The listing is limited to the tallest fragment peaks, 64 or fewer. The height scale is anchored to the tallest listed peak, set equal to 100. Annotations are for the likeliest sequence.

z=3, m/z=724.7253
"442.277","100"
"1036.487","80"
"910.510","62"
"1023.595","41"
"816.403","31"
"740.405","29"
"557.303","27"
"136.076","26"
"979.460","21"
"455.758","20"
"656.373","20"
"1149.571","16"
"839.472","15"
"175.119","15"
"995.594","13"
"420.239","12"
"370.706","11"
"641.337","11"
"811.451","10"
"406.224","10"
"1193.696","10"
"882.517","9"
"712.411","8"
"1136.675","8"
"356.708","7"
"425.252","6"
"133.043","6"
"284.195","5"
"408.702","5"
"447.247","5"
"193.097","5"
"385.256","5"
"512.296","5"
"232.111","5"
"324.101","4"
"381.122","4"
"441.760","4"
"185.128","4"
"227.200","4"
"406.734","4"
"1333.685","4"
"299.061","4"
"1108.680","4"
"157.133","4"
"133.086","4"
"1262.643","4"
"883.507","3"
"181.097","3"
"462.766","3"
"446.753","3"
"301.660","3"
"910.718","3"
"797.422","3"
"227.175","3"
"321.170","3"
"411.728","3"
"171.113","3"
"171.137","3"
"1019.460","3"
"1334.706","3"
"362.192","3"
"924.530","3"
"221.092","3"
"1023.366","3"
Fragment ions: 442.277 y4, 1036.487 y9, 910.510 b8, 1023.595 b9, 816.403 y7, 740.405 b6, 557.303 y5, 136.076 imm. Y, 979.460 y8, 455.758 b8(2+), 656.373 y6, 1149.571 y10, 839.472 b7, 175.119 y1, 995.594 a9, 420.239 b7(2+), 370.706 b6(2+), 641.337 b5, 1193.696 b11, 882.517 a8, 712.411 a6, 1136.675 b10, 425.252 y4-NH3, 133.043 imm. C(cam), 284.195 int. VAL, 408.702 y7(2+), 447.247 b8-NH3(2+), 193.097 int. GY-CO, 385.256 y3, 512.296 b9(2+), 324.101 int. YC(+57.02), 381.122 int. GYC(+57.02), 185.128 int. AL, 1333.685 y12, 1108.680 a10, 157.133 int. AL-CO, 1262.643 y11, 446.753 b8-H2O(2+), 227.175 int. LL, 321.170 b5(2+), 411.728 b7-NH3(2+), 171.113 int. VA, 1019.460 y9-NH3, 362.192 b6-NH3(2+), 221.092 int. GY
Sequence: LRQENVVALLGYC(+57.02)VDGPLR
Conf.: secure, 99%
Modifications: carbamidomethylation on C13
Molecular formula: C95H158N28O28S
Precursor error: +0.9 ppm
Order not fixed by the main ion series: L1-N5, P17-L18

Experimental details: Protease used: trypsin. Setup: Q Exactive HF, HCD.